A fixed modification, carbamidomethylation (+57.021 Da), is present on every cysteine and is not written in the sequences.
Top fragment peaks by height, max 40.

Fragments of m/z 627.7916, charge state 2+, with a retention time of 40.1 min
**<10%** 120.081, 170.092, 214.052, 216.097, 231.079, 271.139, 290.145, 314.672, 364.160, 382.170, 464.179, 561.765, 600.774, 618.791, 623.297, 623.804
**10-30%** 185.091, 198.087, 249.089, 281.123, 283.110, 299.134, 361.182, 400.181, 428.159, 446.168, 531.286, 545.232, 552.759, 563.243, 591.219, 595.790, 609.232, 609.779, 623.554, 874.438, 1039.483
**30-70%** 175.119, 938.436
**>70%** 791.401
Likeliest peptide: GGTTM(ox)YPGIADR, 0.99
Calculated mass: 1253.5710 Da
Error: -1.9 ppm
Matched intensity: 71%
Observed mass: 1253.569 Da
Termini: one end was not made by the enzyme
Order taken from the database: G1-T3, G8-I9
Peak identities: 175.119 (y1 +R); 290.145 (y2 +D); 361.182 (y3 +A); 531.286 (y5 +GI); 314.672 (y6^2 +P); 791.401 (y7 +Y); 938.436 (y8 +M(ox)); 1039.483 (y9 +T); 216.097 (b3 +GGT); 464.179 (b5 +TM(ox)); 874.438 (y8-64); 561.765 (y10-18^2); 198.087 (b3-18); 299.134 (b4-18); 400.181 (b5-64); 446.168 (b5-18); 563.243 (b6-64); 609.232 (b6-18); 595.790 (prec-64^2); 618.791 (prec-18^2); 231.079 (int TM(ox)-18); 249.089 (int TM(ox))

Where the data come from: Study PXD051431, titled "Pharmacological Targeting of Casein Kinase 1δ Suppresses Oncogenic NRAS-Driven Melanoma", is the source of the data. The biological source of the sample is Homo sapiens. Experimental condition: material: cells; treatment: bait: FLAG-S-USP46; extract: tandem affinity purification (anti-FLAG then S-protein). The protease used was trypsin. These are HCD spectra acquired on Q Exactive.